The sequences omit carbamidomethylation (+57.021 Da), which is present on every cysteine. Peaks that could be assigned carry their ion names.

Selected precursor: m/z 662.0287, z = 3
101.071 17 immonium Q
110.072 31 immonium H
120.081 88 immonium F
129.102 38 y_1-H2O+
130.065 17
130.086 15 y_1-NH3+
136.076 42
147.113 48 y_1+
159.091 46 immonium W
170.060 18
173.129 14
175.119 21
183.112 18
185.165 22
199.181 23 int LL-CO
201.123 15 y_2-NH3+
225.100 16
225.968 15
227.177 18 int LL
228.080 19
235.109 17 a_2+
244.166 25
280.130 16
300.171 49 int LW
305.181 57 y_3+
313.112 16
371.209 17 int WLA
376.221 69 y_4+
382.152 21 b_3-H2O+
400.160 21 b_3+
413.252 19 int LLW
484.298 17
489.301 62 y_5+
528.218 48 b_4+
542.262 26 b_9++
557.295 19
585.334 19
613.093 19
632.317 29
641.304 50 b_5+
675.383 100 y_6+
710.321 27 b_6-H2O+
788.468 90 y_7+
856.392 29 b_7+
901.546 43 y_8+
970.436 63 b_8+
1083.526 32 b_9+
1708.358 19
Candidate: DFHQLSQNLLLWLASAK (confidence 99%)
Modified residues: none
Precursor error: +3.3 ppm
Backbone bonds with an ion: 12 of 16
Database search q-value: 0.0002
Organism: Homo sapiens
Precursor neutral mass: 1983.064 Da
Residues the ladder does not order: D1-H3, S6-Q7, S15-A16

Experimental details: Material from Homo sapiens was analysed. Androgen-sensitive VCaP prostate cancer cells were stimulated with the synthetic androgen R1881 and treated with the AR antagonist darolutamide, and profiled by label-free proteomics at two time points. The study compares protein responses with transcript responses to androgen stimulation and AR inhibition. Experimental condition: strain: VCaP; material: prostate cancer cell line. The proteins had been digested by trypsin. Run on Q Exactive Plus, fragmented with HCD.